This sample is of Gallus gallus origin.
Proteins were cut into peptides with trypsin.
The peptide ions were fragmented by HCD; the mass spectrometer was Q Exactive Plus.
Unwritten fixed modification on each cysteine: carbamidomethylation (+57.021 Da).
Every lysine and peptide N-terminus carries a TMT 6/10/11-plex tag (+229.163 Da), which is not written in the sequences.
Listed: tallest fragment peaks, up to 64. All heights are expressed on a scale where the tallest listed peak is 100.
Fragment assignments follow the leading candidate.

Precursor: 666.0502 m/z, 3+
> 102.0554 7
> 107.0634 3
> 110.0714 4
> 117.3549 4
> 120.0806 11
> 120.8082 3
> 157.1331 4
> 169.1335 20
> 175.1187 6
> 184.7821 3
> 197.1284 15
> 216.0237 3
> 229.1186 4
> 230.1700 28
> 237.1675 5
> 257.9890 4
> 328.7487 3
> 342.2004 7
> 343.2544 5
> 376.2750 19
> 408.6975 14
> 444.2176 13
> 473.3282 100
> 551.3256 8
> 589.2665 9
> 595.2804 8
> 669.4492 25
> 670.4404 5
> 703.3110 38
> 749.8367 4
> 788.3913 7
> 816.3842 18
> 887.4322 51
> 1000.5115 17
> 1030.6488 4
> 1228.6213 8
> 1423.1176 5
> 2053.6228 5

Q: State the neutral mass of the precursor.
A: 1995.129 Da, calculated as (m/z − 1.00728) × 3.

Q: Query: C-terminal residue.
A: Residue: lysine (K).

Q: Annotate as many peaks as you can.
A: 376.2750 y1, 473.3282 y2, 237.1675 y2(2+), 669.4492 y4, 589.2665 b3, 703.3110 b4, 816.3842 b5, 887.4322 b6, 1000.5115 b7, 1228.6213 b9, 169.1335 VP-CO internal, 197.1284 VP internal, 229.1186 ID internal, 342.2004 IID internal, 102.0554 imm E, 230.1700 tag ion

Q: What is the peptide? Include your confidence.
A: EDDNIAIIDVPVPK
Estimated confidence: secure
Other possibilities: n/a